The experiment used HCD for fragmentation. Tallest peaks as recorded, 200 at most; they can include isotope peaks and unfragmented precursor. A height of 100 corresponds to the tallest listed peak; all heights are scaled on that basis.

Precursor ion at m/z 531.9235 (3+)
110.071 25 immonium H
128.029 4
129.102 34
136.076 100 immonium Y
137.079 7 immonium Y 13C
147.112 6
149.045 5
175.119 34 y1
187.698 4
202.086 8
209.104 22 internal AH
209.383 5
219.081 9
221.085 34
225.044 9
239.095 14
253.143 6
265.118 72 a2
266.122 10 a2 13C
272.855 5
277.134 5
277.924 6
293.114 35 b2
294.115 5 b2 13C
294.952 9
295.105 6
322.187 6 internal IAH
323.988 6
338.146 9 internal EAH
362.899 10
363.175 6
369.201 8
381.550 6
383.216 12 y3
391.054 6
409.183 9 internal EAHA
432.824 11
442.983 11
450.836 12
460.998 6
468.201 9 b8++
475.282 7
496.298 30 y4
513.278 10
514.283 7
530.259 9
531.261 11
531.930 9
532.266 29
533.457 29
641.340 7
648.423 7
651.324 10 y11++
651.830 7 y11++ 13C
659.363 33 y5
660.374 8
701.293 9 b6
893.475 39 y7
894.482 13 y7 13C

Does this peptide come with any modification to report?
No modification to report.

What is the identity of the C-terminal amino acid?
R, arginine.

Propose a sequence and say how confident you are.
YEEAHAPHYIAHR, very high, 99%

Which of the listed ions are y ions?
y1, y3, y4, y5, y7 and y11.

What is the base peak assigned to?
You are looking at immonium Y at m/z 136.076, which corresponds to the immonium ion of tyrosine.

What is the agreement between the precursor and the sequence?
Computed m/z 531.9234, giving +0.2 ppm error.

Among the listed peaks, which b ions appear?
b2, b6 and b8.